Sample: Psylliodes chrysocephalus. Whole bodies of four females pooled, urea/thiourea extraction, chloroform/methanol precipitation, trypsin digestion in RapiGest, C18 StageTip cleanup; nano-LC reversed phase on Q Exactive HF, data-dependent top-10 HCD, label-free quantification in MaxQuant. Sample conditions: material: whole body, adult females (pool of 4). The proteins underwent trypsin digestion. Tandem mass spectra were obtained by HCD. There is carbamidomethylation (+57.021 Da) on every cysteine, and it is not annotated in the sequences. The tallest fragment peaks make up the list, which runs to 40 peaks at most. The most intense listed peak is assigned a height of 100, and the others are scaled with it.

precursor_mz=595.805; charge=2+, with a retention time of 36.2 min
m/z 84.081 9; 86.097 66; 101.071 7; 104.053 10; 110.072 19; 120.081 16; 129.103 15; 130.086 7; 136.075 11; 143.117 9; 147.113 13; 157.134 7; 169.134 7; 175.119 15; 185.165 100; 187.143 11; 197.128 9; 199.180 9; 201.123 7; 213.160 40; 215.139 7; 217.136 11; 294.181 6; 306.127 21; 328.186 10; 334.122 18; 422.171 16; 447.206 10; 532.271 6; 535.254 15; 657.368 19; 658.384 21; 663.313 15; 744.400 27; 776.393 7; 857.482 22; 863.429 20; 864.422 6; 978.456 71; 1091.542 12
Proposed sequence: VLDSLQLCDK
ID confidence: 0.90
Mods: only the fixed ones | Elemental formula: C50H87N13O18S | Explained intensity: 59% | Backbone bonds with an ion: 8 of 9 | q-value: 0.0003 | From protein: 1-Cys peroxiredoxin (PSYICH_LOCUS8842, A0A9P0GD88) | Residues: 159-168 | Species: Psylliodes chrysocephalus | Order taken from the database: C8-D9
Identified fragments:
m/z 84.081 9 immonium K-NH3; 86.097 66 immonium L/I; 101.071 7 immonium Q; 104.053 10 unassigned; 110.072 19 unassigned; 120.081 16 unassigned; 129.103 15 y1-H2O; 130.086 7 y1-NH3; 136.075 11 unassigned; 143.117 9 unassigned; 147.113 13 y1; 157.134 7 unassigned; 169.134 7 unassigned; 175.119 15 unassigned; 185.165 100 a2; 187.143 11 unassigned; 197.128 9 unassigned; 199.180 9 unassigned; 201.123 7 internal SL; 213.160 40 b2; 215.139 7 unassigned; 217.136 11 unassigned; 294.181 6 unassigned; 306.127 21 unassigned; 328.186 10 b3; 334.122 18 unassigned; 422.171 16 y3; 447.206 10 unassigned; 532.271 6 unassigned; 535.254 15 y4; 657.368 19 unassigned; 658.384 21 unassigned; 663.313 15 y5; 744.400 27 unassigned; 776.393 7 y6; 857.482 22 unassigned; 863.429 20 y7; 864.422 6 unassigned; 978.456 71 y8; 1091.542 12 y9